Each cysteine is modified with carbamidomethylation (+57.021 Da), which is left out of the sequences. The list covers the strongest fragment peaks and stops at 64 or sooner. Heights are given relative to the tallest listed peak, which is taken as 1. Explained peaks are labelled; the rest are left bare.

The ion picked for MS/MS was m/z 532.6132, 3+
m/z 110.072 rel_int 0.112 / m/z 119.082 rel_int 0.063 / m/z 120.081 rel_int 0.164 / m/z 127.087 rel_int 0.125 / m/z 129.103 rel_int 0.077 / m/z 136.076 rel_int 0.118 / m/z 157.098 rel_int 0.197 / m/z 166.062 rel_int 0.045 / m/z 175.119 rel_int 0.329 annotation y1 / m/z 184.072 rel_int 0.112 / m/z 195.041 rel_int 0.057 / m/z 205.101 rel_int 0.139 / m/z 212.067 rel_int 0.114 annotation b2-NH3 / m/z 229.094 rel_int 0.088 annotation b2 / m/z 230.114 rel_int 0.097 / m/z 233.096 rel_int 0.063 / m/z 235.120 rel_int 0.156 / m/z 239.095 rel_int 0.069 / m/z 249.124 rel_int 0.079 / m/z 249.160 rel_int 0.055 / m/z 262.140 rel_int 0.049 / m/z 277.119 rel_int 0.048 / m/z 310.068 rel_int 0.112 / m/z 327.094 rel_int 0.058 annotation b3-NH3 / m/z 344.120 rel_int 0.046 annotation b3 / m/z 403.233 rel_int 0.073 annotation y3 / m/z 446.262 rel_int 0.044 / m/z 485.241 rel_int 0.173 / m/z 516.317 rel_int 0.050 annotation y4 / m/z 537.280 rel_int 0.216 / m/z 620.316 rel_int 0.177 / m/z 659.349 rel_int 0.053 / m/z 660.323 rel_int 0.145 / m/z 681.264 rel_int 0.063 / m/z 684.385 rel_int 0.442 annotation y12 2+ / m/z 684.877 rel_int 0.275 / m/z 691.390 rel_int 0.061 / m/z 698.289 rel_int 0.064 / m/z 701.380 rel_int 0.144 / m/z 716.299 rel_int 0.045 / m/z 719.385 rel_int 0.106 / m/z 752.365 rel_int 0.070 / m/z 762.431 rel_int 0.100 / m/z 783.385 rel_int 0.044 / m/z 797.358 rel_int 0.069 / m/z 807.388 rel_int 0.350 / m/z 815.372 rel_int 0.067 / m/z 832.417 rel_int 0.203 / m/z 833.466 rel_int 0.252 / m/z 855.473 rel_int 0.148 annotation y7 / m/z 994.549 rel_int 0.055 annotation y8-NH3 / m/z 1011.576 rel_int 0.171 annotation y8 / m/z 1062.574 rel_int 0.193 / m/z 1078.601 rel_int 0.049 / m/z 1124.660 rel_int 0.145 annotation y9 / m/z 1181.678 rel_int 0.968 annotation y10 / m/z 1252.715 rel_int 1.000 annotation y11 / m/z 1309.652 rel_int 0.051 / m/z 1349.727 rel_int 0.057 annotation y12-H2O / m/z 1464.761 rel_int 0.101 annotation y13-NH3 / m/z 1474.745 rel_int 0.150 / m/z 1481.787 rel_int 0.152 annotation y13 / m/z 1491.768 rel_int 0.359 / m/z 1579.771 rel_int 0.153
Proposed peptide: NNDAGIRPNQILDR
Estimated confidence: high, 99%
Theoretical neutral mass: 1594.8176 Da; Precursor mass error: +0.1 ppm; Intensity explained: 42%; Bonds covered: 10 of 13; Precursor neutral mass: 1594.818 Da

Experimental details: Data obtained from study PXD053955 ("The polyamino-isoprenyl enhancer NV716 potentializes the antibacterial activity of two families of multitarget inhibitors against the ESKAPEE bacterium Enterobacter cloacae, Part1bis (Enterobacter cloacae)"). The biological material was derived from Enterobacter cloacae. Sample details: strain: ATCC 23355; material: cell lysate; extract: streptavidin enrichment of click-labelled proteins. Proteolytic enzyme: trypsin. Recorded on Q Exactive Plus. Processing: isotope clusters collapsed and converted to charge 1; other peaks left as measured.